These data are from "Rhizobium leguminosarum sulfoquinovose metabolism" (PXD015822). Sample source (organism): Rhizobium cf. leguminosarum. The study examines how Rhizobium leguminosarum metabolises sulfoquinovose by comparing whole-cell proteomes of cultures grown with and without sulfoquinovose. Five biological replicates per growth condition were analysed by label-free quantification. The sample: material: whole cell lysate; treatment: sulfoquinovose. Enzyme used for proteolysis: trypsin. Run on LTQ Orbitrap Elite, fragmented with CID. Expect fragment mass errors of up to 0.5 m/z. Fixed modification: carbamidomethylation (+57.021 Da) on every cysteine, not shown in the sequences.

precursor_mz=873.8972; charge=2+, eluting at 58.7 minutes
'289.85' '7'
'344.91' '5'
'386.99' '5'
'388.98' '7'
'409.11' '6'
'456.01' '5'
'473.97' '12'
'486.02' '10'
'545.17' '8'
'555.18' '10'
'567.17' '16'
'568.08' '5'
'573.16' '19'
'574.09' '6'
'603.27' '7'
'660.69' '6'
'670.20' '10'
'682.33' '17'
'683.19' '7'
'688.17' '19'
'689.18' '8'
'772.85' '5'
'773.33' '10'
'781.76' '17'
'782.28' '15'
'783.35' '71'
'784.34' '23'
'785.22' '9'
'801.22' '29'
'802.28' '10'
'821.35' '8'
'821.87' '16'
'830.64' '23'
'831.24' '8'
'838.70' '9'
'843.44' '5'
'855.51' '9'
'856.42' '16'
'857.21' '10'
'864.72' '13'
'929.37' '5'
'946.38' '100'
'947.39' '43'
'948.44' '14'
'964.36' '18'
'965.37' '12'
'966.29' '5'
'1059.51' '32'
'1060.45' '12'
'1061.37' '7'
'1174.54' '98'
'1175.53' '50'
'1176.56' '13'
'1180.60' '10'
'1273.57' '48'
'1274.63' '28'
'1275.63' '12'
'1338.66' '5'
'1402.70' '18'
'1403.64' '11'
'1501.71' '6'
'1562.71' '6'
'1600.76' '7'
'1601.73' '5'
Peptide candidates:
#1 SPCEVDLYTDSAYVK: very high, 99%
Chemical formula: C76H115N17O28S
Matched intensity: 80%
Backbone bonds with an ion: 13 of 14
Observed mass: 1745.780 Da
What each peak is: 946.38: y8; 1174.54: y10; 783.35: y7; 1175.53: y10 13C; 1273.57: y11; 947.39: y8 13C; 1059.51: y9; 801.22: b7; 1274.63: y11 13C; 830.64: y14(2+); 784.34: y7 13C; 573.16: b5; 688.17: b6; 964.36: b8; 1402.70: y12; 781.76: y13(2+); 682.33: y6; 567.17: y5; 864.72: precursor-H2O(2+); 1060.45: y9 13C; 965.37: b8 13C; 473.97: y8(2+) or b4; 1403.64: y12 13C; 670.20: b6-H2O; 555.18: b5-H2O; 802.28: b7 13C; 821.35: y14-H2O(2+); 545.17: a5; 689.18: b6 13C; 683.19: y6 13C; 1600.76: b14; 409.11: y3; 1501.71: b13; 1562.71: y13; 574.09: b5 13C; 1601.73: b14 13C; 772.85: y13-H2O(2+); 568.08: y5 13C; 929.37: y8-NH3; 1338.66: b12; 456.01: b4-H2O